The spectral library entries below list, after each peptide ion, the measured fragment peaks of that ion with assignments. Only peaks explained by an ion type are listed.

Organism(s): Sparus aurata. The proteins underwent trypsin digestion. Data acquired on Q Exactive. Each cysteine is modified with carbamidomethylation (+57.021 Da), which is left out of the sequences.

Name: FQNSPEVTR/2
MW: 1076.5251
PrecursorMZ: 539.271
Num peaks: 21
84.045 3 imm(E-H2O)
120.080 100 imm(F)
175.118 10 y1
202.081 3 int. NS
243.108 3 int. QN
248.138 3 a2
259.106 14 b2-NH3
276.133 27 b2
276.165 6 y2
301.167 6 y5^2
326.170 3 int. PEV
375.233 5 y3
390.175 3 b3
456.728 7 y8-H2O^2
504.275 3 y4
601.327 27 y5
688.360 14 y6
784.393 3 y7-H2O
785.375 7 y7-NH3
802.401 51 y7
913.432 8 y8-NH3
Estimated probability: 99%

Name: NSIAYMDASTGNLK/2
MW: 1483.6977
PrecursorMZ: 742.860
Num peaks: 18
129.101 100 y1-H2O
130.086 19 y1-NH3
136.075 26 imm(Y)
147.112 44 y1
174.086 19 a2
202.081 61 b2
297.154 46 b3-H2O
298.138 18 b3-NH3
315.164 61 b3
386.201 15 b4
431.257 16 y4
601.326 41 y6-H2O
619.340 18 y6
690.373 20 y7
805.397 25 y8
936.439 37 y9
1099.501 40 y10
1170.536 44 y11
Estimated probability: 99%

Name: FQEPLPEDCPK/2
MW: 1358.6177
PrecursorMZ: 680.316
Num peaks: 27
101.071 5 imm(Q)
120.080 100 imm(F)
129.102 7 y1-H2O
147.112 7 y1
183.148 9 int. PL-CO
211.143 5 int. PL
227.101 5 int. EP
240.096 3 int. QE-H2O
244.164 8 y2
248.137 4 a2
258.107 9 int. QE
259.106 21 b2-NH3
276.133 63 b2
342.127 7 int. PED
373.161 13 y6^2
388.148 6 b3-NH3
404.194 14 y3
405.174 16 b3
502.157 11 int. PEDC
519.220 10 y4
712.292 6 int. PLPEDC
727.301 4 y6-H2O
745.313 77 y6
858.396 7 y7
955.449 56 y8
1066.481 15 y9-H2O
1084.491 12 y9
Estimated probability: 99%

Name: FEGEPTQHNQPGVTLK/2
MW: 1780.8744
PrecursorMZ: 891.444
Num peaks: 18
129.101 35 y1-H2O
130.085 21 y1-NH3
147.112 41 y1
249.122 37 a2
260.195 32 y2
277.116 61 b2
334.137 23 b3
361.242 37 y3
614.382 57 y6
660.352 100 y12^2
706.321 24 int. PTQHNQ
744.876 14 y14-NH3^2
753.388 17 y14^2
856.482 24 y8
882.433 18 prec-H2O^2
993.539 33 y9
1168.497 46 b10
1319.690 31 y12
Estimated probability: 99%